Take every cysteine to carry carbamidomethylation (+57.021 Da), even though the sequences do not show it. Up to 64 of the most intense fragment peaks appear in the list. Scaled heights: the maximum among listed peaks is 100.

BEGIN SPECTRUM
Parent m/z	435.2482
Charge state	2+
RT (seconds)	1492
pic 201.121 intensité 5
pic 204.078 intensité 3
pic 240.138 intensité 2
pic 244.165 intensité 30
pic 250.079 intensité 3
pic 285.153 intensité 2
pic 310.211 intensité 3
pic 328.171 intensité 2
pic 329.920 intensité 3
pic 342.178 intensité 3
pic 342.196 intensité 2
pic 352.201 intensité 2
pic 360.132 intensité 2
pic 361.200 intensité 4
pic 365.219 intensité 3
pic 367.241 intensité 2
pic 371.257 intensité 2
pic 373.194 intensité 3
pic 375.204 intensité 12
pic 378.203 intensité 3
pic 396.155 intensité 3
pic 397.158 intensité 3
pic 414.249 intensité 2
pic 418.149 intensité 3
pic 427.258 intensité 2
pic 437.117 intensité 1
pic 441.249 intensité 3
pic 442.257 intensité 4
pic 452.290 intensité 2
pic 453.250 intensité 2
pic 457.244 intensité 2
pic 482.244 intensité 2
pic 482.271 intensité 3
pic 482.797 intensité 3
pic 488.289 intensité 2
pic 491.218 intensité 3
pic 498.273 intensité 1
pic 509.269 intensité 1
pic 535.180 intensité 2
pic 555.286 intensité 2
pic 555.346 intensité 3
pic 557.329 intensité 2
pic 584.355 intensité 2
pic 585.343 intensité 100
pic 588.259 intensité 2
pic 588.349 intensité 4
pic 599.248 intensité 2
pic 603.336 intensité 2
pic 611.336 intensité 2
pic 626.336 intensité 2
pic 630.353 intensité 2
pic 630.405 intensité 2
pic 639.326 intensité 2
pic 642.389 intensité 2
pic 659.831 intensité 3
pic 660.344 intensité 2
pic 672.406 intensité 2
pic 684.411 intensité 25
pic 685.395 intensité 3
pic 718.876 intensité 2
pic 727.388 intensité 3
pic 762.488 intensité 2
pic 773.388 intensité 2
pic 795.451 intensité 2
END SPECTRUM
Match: GQVPIMPK, probability 99%
Modifications: none
Molecular formula: C39H68N10O10S
Calculated monoisotopic mass: 868.4841 Da
Precursor error: -2.5 ppm
Share of listed intensity explained: 56%
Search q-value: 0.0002
From protein: Glutamate--cysteine ligase (CCNA_03527, A0A0H3CDJ0)
Residues: 144-151
Observed mass: 868.482 Da
Peak assignments: {"244.165": "y(2)", "285.153": "b(3)", "310.211": "internal-VPI", "375.204": "y(3)", "488.289": "y(4)", "585.343": "y(5)", "626.336": "b(6)", "684.411": "y(6)", "795.451": "y(7)-NH3"}

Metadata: Biological source: Caulobacter vibrioides NA1000. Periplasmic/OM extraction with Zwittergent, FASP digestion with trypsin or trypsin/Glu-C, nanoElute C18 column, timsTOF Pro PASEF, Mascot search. Sample conditions: strain: NA1000; medium: PYE. Digestion protease: trypsin. Instrument | timsTOF Pro.